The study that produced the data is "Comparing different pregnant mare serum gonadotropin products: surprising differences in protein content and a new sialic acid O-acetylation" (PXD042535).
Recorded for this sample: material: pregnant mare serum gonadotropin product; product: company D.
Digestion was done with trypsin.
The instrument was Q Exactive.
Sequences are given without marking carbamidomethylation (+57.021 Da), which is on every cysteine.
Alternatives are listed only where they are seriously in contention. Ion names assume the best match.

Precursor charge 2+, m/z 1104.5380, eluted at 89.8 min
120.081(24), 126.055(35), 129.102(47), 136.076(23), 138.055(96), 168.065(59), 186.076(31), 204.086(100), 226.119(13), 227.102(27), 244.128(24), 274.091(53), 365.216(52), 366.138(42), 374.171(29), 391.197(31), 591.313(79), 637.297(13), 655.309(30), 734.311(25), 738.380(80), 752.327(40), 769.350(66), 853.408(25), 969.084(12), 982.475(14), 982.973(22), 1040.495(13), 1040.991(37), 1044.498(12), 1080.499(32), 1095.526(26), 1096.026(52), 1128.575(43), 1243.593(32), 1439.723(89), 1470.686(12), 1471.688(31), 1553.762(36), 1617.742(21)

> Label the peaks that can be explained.
120.081  immonium F
129.102  y1-H2O
136.076  immonium Y
226.119  b2-H2O
227.102  b2-NH3
244.128  b2
365.216  y3
374.171  b3-NH3
391.197  b3
591.313  y5
637.297  b5-H2O
655.309  b5
738.380  y6
752.327  b6-NH3
769.350  b6
853.408  y7
982.973  y16^2+
1040.495  y17^2+
1080.499  b9
1095.526  p-H2O^2+
1096.026  p-NH3^2+
1128.575  y9
1243.593  y10
1439.723  y12
1470.686  b12
1553.762  y13
1617.742  b13

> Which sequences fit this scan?
1. KDFTYNPVDFKDFPEFAK 99%

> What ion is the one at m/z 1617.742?
That's b13 at m/z 1617.742, in other words the first 13 residues (KDFTYNPVDFKDF), charge 1+.

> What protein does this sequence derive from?
Maltase-glucoamylase (MGAM, A0A3Q2LDB5), residues 449 to 466.

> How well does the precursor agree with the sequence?
The calculated m/z is 1104.5360, so the error is +1.8 ppm.

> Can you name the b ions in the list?
b2, b3, b5, b6, b9, b12 and b13.